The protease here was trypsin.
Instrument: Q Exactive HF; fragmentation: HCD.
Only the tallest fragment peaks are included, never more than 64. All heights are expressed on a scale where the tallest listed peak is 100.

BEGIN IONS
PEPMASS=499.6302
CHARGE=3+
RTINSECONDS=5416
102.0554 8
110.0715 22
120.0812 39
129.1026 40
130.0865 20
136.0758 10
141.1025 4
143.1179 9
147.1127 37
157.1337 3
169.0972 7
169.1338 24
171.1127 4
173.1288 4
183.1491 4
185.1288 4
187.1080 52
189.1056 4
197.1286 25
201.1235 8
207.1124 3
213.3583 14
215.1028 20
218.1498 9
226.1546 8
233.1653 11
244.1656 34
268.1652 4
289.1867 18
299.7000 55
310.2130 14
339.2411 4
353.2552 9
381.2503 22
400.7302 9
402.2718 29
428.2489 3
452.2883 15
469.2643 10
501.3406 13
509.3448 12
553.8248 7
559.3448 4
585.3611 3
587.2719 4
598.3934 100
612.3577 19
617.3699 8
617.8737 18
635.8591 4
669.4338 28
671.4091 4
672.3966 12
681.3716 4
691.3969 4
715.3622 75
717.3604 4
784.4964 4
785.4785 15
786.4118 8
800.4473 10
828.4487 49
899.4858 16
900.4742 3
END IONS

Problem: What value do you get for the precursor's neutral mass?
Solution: By the relation M = (m/z − 1.00728) × 3, M is 1495.869 Da.

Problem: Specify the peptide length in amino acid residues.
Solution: Number of residues: 15.

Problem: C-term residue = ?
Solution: Lysine, written K.

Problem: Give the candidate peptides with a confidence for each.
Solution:
#1 KPIGLCCIAPVLAAK | 99%

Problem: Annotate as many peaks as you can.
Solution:
129.1026 y1-H2O
130.0865 y1-NH3
141.1025 int AP-CO
143.1179 int IG-CO
147.1127 y1
157.1337 int IA-CO
169.0972 int AP
169.1338 int PV-CO
171.1127 int IG
185.1288 int IA
197.1286 int PV
201.1235 y2-NH3
218.1498 y2
226.1546 b2
268.1652 int PIG
289.1867 y3
299.7000 y6^2+
310.2130 int PVL
339.2411 b3
381.2503 int PIGL
402.2718 y4
452.2883 int PVLAA
501.3406 y5
509.3448 b5
587.2719 int PIGLCC
598.3934 y6
612.3577 b6
669.4338 y7
715.3622 b7
828.4487 b8
899.4858 b9